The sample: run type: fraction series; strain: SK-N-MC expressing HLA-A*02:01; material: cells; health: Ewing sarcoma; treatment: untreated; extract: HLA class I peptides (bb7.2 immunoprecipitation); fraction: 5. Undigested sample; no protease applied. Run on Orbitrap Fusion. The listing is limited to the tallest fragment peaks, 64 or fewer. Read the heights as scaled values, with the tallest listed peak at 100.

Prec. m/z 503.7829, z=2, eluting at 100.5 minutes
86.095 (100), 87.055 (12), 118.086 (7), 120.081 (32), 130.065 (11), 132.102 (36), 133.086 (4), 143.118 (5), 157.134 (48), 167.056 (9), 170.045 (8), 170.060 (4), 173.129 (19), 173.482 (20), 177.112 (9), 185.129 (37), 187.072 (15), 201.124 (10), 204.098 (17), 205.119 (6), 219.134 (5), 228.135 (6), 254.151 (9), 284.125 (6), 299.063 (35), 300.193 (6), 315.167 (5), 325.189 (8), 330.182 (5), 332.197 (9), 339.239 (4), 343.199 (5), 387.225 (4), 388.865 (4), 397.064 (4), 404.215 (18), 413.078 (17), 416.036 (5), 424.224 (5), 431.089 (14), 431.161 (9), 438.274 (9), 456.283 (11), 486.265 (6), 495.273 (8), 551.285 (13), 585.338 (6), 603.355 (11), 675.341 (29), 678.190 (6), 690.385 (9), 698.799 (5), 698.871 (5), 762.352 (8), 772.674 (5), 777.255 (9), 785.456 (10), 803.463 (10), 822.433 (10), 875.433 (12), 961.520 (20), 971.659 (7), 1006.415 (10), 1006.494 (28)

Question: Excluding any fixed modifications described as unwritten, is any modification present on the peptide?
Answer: No reportable modification.

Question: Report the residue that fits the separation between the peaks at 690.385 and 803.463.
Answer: The two peaks differ by 113.078; this matches leucine or isoleucine (L/I), residue mass 113.084.

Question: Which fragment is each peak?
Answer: L/I immonium 86.095, N immonium 87.055, F immonium 120.081, a2+ 157.134, internal-SL-CO 173.129, b2+ 185.129, y2-NH3+ 187.072, internal-SL 201.124, y2+ 204.098, internal-LN 228.135, internal-SLN 315.167, b4-H2O+ 325.189, b4+ 343.199, y4+ 404.215, b5-H2O+ 438.274, b5+ 456.283, prec-NH3++ 495.273, y5+ 551.285, b6-H2O+ 585.338, b6+ 603.355, b7+ 690.385, b8-H2O+ 785.456, b8+ 803.463, y8+ 822.433

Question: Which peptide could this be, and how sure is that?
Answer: ALASLFSLNA
Est. probability: 0.99
Not ruled out: n/a

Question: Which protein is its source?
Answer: Transmembrane protein 209 (TMEM209, Q96SK2), residues 69 to 78.

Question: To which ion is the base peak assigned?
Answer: m/z 86.095 is L/I immonium: the immonium ion of leucine or isoleucine.

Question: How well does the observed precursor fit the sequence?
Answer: We calculate m/z 503.7820, so the error is +1.7 ppm.

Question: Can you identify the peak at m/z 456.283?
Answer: Peak at m/z 456.283, assigned b5+: the first 5 residues (ALASL), charge 1+.